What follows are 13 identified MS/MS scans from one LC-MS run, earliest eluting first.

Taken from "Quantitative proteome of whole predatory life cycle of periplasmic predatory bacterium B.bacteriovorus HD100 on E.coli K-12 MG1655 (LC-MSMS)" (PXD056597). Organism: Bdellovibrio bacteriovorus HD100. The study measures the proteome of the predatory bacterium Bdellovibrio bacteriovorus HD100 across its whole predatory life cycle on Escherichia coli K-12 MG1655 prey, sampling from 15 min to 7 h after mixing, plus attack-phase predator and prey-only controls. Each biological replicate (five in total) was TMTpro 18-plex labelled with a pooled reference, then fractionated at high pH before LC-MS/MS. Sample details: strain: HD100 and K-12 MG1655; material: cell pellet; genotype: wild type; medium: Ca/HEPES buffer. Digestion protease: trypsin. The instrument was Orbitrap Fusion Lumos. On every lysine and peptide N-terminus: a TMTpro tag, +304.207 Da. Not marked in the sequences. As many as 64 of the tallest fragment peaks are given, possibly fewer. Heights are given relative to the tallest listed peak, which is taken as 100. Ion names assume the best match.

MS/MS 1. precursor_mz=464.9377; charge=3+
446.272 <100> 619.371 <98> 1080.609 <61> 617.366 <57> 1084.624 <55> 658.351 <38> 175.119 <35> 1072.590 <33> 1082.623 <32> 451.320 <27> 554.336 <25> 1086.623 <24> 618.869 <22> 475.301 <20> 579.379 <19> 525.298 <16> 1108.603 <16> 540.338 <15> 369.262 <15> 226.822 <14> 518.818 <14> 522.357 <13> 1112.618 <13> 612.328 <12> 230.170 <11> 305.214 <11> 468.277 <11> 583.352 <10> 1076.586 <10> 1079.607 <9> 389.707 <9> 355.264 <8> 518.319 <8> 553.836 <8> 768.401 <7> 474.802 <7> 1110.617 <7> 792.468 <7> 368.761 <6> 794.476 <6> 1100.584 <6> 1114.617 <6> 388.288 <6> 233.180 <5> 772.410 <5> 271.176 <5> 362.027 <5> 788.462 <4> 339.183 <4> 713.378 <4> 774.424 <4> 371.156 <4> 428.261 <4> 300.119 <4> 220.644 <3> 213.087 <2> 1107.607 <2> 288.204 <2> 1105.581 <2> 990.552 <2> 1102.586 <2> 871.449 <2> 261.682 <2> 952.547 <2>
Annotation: y1+ 451.320; y2+ 522.357; y2++ 261.682; y3+ 579.379; b1+ 468.277; b2+ 525.298; b3+ 612.328; b4+ 713.378; b6+ 871.449; intact tag 305.214
Leading candidate: YGSTTGAK, probability 0.90
Theoretical neutral mass: 1391.7906 Da
Precursor error: +0.5 ppm
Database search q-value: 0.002
From protein: Uncharacterized protein (Bd3772, Q6MGZ3)
Protein positions: 79-86
Observed mass: 1391.791 Da
Residues the ladder does not order: none

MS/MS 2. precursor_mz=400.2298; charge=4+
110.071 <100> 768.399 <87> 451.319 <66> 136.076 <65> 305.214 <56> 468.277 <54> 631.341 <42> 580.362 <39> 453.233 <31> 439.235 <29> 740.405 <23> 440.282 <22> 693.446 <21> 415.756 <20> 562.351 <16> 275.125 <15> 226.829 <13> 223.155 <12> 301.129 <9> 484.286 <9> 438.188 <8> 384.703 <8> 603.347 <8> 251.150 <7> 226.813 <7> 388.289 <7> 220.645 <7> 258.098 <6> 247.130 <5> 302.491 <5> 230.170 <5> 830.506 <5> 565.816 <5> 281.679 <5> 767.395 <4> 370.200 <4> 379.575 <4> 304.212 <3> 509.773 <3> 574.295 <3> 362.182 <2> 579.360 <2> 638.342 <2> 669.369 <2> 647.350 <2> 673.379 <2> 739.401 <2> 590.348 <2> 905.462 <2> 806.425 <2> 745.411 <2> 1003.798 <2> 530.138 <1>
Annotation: y1+ 451.319; y2+ 580.362; y3+ 693.446; y4+ 830.506; y4++ 415.756; y5++ 484.286; y6++ 565.816; b1+ 468.277; b2+ 631.341; b3+ 768.399; b3++ 384.703; b4+ 905.462; b4++ 453.233; b4+++ 302.491; b5++ 509.773; b6++ 574.295; y2-H2O+ 562.351; y2-H2O++ 281.679; a1+ 440.282; a2+ 603.347; a3+ 740.405; internal HI-CO 223.155; internal HH-CO 247.130; internal HI 251.150; internal HH 275.125; internal YH 301.129; internal YHH 438.188; imm H 110.071; imm Y 136.076; intact tag 305.214
Leading candidate: YYHHIEK, probability 0.99
Theoretical neutral mass: 1596.8910 Da
Precursor error: -0.5 ppm
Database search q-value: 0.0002
From protein: DNA ligase (ligA, Q6MRL9)
Protein positions: 289-295
Observed mass: 1596.890 Da
Residues the ladder does not order: none

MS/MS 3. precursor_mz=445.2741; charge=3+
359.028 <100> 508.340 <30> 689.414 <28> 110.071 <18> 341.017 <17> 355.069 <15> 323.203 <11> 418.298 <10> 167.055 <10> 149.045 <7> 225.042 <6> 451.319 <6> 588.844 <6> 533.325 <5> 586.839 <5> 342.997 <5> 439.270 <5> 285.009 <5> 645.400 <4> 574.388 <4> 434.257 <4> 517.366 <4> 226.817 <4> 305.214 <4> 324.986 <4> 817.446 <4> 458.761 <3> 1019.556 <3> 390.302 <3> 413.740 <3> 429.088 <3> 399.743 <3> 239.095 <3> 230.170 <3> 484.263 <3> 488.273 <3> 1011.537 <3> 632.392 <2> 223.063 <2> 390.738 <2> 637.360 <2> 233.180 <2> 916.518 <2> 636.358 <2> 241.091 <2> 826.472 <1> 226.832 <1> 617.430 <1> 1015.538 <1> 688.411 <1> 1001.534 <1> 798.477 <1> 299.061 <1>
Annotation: y1+ 451.319; y2+ 508.340; y3+ 645.400; y3++ 323.203; y5+ 817.446; y6+ 916.518; y6++ 458.761; b1+ 418.298; b2+ 517.366; b3+ 574.388; b4+ 689.414; b5+ 826.472; b5++ 413.740; a1+ 390.302; a5+ 798.477; prec-H2O+++ 439.270; imm H 110.071; intact tag 305.214
Leading candidate: LVGDHGK, probability 0.99
Theoretical neutral mass: 1332.8011 Da
Precursor error: -0.5 ppm
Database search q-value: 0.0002
From protein: Mvk protein (mvk, Q6MMJ8)
Protein positions: 52-58
Observed mass: 1332.800 Da
Residues the ladder does not order: none

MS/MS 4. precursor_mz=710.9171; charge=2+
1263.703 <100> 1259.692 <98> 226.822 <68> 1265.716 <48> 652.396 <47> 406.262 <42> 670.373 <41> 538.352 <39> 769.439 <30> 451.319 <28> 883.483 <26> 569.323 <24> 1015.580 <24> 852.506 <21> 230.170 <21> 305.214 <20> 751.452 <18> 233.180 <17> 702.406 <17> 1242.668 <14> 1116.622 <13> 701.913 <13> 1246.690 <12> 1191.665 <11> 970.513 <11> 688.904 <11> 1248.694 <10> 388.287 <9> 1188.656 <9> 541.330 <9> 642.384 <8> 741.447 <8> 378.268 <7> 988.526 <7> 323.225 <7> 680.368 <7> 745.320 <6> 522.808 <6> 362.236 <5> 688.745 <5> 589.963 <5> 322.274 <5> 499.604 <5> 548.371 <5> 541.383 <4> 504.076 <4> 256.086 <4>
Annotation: y1+ 451.319; y2+ 538.352; y3+ 652.396; y4+ 751.452; y5+ 852.506; y6+ 1015.580; b1+ 406.262; b2+ 569.323; b3+ 670.373; b4+ 769.439; b5+ 883.483; b6+ 970.513; a1+ 378.268; a2+ 541.330; a3+ 642.384; a4+ 741.447; prec-H2O++ 701.913; prec-NH3++ 702.406; intact tag 305.214
Leading candidate: TYTVNSK, probability 0.99
Theoretical neutral mass: 1419.8219 Da
Precursor error: -1.6 ppm
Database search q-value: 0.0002
From protein: DOPA-dioxygenase-related protein (dopA, Q6MPW8)
Protein positions: 4-10
Observed mass: 1419.820 Da
Residues the ladder does not order: none

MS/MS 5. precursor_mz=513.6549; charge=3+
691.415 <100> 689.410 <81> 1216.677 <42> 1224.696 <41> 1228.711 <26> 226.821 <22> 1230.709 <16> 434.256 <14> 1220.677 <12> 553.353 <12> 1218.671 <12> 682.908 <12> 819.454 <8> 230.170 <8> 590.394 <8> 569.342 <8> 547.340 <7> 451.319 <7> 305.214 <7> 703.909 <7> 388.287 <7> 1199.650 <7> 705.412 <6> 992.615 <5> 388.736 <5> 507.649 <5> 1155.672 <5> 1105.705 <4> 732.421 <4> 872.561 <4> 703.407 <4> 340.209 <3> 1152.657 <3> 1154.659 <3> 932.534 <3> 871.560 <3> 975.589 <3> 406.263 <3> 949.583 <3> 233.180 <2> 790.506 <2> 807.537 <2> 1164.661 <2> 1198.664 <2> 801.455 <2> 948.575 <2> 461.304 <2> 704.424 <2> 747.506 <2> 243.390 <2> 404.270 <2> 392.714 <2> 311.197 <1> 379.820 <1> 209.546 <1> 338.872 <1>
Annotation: y4+ 807.537; y4++ 404.270; y6+ 992.615; y7+ 1105.705; y7++ 553.353; b1+ 434.256; b2+ 547.340; b4+ 732.421; b5+ 819.454; b6+ 932.534; y2-NH3+ 590.394; y4-NH3+ 790.506; y6-NH3+ 975.589; a1+ 406.263; a4+ 704.424; prec-H2O+++ 507.649; intact tag 305.214
Leading candidate: EIGQSIKR, probability 0.98
Theoretical neutral mass: 1537.9437 Da
Precursor error: -0.6 ppm
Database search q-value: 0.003
From protein: Small ribosomal subunit protein uS13 (rpsM, Q6MJ33)
Protein positions: 73-80
Observed mass: 1537.943 Da
Residues the ladder does not order: G3-Q4, K7-R8

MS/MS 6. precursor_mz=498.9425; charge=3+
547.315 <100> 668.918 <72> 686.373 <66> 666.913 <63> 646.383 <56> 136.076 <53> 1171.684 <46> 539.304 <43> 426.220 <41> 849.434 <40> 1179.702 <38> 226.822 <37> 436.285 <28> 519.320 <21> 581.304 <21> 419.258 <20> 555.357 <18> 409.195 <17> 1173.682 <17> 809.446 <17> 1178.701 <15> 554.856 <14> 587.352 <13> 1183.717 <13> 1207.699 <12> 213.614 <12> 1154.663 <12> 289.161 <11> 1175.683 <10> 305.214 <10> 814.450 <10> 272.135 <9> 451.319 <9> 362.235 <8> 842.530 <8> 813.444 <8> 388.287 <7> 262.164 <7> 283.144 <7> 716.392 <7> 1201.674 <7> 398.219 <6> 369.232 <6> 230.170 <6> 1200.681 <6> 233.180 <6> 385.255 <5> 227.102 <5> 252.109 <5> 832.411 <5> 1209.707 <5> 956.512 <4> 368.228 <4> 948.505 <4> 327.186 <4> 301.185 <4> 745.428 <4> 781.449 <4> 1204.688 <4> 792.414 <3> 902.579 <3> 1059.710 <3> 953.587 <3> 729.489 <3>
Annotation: y2+ 289.161; y3+ 426.220; y3++ 213.614; y4+ 539.304; y5+ 686.373; y6+ 849.434; y7+ 948.505; b1+ 362.235; b2+ 419.258; b3+ 547.315; b4+ 646.383; b5+ 809.446; b6+ 956.512; y2-NH3+ 272.135; y3-NH3+ 409.195; y6-NH3+ 832.411; b5-NH3+ 792.414; a3+ 519.320; a5+ 781.449; internal HN 252.109; internal FIH 398.219; imm Y 136.076; intact tag 305.214
Leading candidate: GGQVYFIHNR, probability 0.99
Theoretical neutral mass: 1493.8064 Da
Precursor error: -0.5 ppm
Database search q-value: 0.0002
From protein: Transcription-repair-coupling factor (mfd, Q6MGN1)
Protein positions: 843-852
Observed mass: 1493.806 Da
Residues the ladder does not order: N9-R10

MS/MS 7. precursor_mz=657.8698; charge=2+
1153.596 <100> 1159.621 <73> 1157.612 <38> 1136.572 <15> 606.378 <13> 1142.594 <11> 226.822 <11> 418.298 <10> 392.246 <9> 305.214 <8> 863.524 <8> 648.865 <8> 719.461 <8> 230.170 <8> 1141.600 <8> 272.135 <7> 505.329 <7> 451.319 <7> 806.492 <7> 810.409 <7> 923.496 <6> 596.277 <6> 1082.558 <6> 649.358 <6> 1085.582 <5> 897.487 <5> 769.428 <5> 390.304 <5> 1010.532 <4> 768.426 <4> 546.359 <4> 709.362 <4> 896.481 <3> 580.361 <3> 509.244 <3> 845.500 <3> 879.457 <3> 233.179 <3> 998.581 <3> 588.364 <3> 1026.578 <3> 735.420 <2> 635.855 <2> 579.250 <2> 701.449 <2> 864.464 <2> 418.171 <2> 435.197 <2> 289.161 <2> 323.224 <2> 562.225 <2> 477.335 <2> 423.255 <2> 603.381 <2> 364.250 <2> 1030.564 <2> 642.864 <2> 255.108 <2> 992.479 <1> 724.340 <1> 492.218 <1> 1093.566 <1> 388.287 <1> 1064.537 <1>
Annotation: y2+ 289.161; y4+ 509.244; y5+ 596.277; y6+ 709.362; y7+ 810.409; y8+ 923.496; b1+ 392.246; b2+ 505.329; b3+ 606.378; b4+ 719.461; b5+ 806.492; b7+ 1026.578; y2-NH3+ 272.135; y3-NH3+ 435.197; y4-NH3+ 492.218; y5-NH3+ 579.250; b3-H2O+ 588.364; b4-H2O+ 701.449; b6-H2O+ 845.500; a1+ 364.250; a2+ 477.335; a7+ 998.581; prec-H2O++ 648.865; prec-NH3++ 649.358; intact tag 305.214
Leading candidate: SLTISGYNR, probability 0.99
Theoretical neutral mass: 1313.7264 Da
Precursor error: -1.0 ppm
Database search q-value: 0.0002
From protein: Uncharacterized protein (Bd2483, Q6MKC1)
Protein positions: 231-239
Observed mass: 1313.725 Da
Residues the ladder does not order: G6-Y7, N8-R9

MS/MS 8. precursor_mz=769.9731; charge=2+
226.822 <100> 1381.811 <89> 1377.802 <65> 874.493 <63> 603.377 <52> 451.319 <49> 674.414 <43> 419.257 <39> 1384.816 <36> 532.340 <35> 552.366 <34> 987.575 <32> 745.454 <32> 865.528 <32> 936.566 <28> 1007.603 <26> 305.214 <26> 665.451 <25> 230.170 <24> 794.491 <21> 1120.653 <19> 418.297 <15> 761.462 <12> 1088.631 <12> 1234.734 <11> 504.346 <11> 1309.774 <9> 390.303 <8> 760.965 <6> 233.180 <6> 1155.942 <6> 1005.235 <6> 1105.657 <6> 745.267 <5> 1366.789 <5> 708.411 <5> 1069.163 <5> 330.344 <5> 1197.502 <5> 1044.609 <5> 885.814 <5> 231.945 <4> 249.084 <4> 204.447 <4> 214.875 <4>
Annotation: y1+ 451.319; y2+ 552.366; y3+ 665.451; y4+ 794.491; y5+ 865.528; y6+ 936.566; y7+ 1007.603; b1+ 419.257; b2+ 532.340; b3+ 603.377; b4+ 674.414; b5+ 745.454; b6+ 874.493; b7+ 987.575; b8+ 1088.631; a2+ 504.346; prec-H2O++ 760.965; prec-NH3++ 761.462; intact tag 305.214
Leading candidate: NLAAAEITK, probability 0.99
Theoretical neutral mass: 1537.9325 Da
Precursor error: -0.5 ppm
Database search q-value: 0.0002
From protein: ABC-type maltose transport, ATP binding protein (malK, Q6MNM2)
Protein positions: 104-112
Observed mass: 1537.932 Da
Residues the ladder does not order: none

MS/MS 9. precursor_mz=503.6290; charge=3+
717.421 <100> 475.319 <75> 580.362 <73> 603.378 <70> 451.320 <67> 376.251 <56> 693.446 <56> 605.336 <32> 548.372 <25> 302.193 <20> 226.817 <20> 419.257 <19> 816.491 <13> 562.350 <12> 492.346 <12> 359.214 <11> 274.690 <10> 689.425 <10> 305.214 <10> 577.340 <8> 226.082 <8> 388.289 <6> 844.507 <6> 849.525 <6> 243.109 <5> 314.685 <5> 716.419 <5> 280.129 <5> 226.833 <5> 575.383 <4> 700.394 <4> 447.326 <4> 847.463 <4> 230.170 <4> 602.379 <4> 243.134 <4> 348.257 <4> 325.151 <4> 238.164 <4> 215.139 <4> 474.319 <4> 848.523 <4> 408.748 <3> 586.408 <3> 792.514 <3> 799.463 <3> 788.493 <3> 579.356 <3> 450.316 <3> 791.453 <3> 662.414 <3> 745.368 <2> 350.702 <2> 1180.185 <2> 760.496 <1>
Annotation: y1+ 451.320; y2+ 548.372; y2++ 274.690; y3+ 662.414; y4+ 791.453; b1+ 419.257; b2+ 605.336; b4+ 847.463; a2+ 577.340; intact tag 305.214
Leading candidate: NWIENPK, probability 0.99
Theoretical neutral mass: 1507.8644 Da
Precursor error: +0.5 ppm
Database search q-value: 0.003
From protein: Putative membrane protein (Bd0152, Q6MRD6)
Protein positions: 364-370
Observed mass: 1507.865 Da
Residues the ladder does not order: none

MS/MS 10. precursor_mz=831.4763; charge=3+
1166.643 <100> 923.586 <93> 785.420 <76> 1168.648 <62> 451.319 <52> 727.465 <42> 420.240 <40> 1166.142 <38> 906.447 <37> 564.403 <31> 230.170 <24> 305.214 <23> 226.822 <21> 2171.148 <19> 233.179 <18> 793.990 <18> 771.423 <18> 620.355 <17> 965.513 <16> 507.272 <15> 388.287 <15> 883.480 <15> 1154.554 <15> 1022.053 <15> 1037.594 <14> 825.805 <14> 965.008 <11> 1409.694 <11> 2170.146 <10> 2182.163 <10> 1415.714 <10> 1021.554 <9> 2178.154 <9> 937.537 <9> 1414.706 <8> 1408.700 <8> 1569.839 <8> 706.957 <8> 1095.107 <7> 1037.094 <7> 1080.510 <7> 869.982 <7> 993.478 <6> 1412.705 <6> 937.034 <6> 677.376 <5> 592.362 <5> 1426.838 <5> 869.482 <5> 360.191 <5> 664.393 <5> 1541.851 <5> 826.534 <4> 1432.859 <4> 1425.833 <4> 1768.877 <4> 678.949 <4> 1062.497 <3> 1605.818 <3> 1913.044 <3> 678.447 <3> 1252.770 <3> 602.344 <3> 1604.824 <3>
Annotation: y1+ 451.319; y2+ 564.403; y3+ 727.465; y4+ 826.534; y5+ 923.586; y6++ 678.447; y7++ 706.957; y9++ 793.990; y12++ 937.034; y14++ 1037.094; b1+ 420.240; b2+ 507.272; b3+ 620.355; b4+ 677.376; b6+ 906.447; b7+ 993.478; b8+ 1080.510; b10+ 1569.839; b10++ 785.420; b12++ 883.480; b13++ 965.008; b14++ 1021.554; b3-H2O+ 602.344; b8-H2O+ 1062.497; a3+ 592.362; prec-NH3+++ 825.805; internal PVY 360.191; internal SSGK 664.393; intact tag 305.214; y6++ M+1 678.949; y12++ M+1 937.537; b13++ M+1 965.513; b14++ M+1 1022.053; y14++ M+1 1037.594
Leading candidate: DSLGNDSSGKPVYLK, probability 0.99
Theoretical neutral mass: 2491.4104 Da
Precursor error: -1.3 ppm
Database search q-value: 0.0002
From protein: Aconitate hydratase (acnA, Q6MIH9)
Protein positions: 574-588
Observed mass: 2491.407 Da
Residues the ladder does not order: N5-D6

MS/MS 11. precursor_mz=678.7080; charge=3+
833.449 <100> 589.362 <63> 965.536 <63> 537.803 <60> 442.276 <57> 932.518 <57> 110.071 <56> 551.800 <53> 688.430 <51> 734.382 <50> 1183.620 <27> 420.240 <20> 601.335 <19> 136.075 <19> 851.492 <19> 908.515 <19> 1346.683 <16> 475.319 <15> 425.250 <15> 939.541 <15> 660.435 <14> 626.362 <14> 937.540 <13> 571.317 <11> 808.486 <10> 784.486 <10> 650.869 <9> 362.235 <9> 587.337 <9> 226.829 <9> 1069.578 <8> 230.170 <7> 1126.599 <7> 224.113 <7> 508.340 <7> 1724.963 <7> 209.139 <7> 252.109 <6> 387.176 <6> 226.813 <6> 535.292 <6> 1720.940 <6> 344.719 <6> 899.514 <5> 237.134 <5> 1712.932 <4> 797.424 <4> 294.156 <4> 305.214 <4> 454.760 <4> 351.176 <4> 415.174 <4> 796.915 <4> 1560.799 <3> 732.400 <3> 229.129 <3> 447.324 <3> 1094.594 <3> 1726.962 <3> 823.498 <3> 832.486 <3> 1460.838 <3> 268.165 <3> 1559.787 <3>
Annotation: y4+ 442.276; y5+ 571.317; y6+ 734.382; y7+ 833.449; y8+ 932.518; y9+ 1069.578; y9++ 535.292; y10+ 1126.599; y11+ 1183.620; y12+ 1346.683; y14+ 1559.787; b1+ 362.235; b2+ 475.319; b3+ 589.362; b4+ 688.430; b5+ 851.492; b6+ 908.515; b7+ 965.536; b8++ 551.800; b9++ 601.335; b10++ 650.869; b11++ 732.400; b12++ 796.915; y2-NH3+ 229.129; y4-NH3+ 425.250; a2+ 447.324; a4+ 660.435; a5+ 823.498; a7+ 937.540; internal HV-CO 209.139; internal HV 237.134; internal GGH 252.109; internal PVA 268.165; internal GHV 294.156; internal GGHV 351.176; internal YGGH 415.174; imm H 110.071; imm Y 136.075; intact tag 305.214; b12++ M+1 797.424; y14+ M+1 1560.799
Leading candidate: GLNVYGGHVVYEPVAR, probability 0.99
Theoretical neutral mass: 2033.1019 Da
Precursor error: +0.1 ppm
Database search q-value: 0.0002
From protein: Alanine dehydrogenase (alaDH, Q6MKC3)
Protein positions: 342-357
Observed mass: 2033.102 Da
Residues the ladder does not order: P13-R16

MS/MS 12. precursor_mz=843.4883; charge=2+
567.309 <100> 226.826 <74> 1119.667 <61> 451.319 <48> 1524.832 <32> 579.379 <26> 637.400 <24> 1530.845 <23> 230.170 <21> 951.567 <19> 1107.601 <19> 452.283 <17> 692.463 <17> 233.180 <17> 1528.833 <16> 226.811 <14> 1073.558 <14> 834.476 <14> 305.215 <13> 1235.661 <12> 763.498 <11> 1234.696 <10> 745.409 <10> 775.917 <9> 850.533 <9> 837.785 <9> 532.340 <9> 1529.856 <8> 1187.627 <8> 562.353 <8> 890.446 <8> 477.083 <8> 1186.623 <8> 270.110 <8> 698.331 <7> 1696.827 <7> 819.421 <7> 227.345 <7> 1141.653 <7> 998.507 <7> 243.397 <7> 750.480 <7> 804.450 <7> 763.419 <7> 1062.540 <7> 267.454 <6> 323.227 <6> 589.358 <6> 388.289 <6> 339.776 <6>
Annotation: y1+ 451.319; y2+ 579.379; y3+ 692.463; y4+ 763.498; y5+ 850.533; y8+ 1119.667; y9+ 1234.696; b1+ 452.283; b2+ 567.309; b8+ 1107.601; b9+ 1235.661; y2-NH3+ 562.353; prec-H2O++ 834.476; intact tag 305.215
Leading candidate: FDPATSAIQK, probability 0.99
Theoretical neutral mass: 1684.9645 Da
Precursor error: -1.5 ppm
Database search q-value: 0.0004
From protein: Putative hemagglutinin/hemolysin-related protein (Bd0209, Q6MR86)
Protein positions: 1110-1119
Observed mass: 1684.962 Da
Residues the ladder does not order: P3-T5
Likely co-fragmented peptide: GVAGTGGPDGITGPHSNIWK, 3+, precursor 843.79. Ions: b3+ 532.340; y2+ 637.400; y3+ 750.480; b7+ 804.450; b10+ 1073.558

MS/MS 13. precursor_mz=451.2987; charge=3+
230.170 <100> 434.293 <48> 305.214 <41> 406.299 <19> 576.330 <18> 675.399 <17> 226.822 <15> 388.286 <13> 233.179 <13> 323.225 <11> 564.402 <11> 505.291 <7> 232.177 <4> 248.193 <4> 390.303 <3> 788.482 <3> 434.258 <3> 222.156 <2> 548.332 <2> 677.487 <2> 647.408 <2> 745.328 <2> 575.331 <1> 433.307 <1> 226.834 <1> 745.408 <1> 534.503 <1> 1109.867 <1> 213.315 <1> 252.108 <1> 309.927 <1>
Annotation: y2+ 564.402; y3+ 677.487; b1+ 434.258; b2+ 505.291; b3+ 576.330; b4+ 675.399; b5+ 788.482; y1-H2O+ 433.307; y1-NH3+ 434.293; a3+ 548.332; intact tag 305.214
Leading candidate: EAAVILK, probability 0.98
Theoretical neutral mass: 1350.8732 Da
Precursor error: +0.8 ppm
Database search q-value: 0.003
From protein: DNA repair protein RecN (recN, Q6MII4)
Protein positions: 359-365
Observed mass: 1350.874 Da
Residues the ladder does not order: L6-K7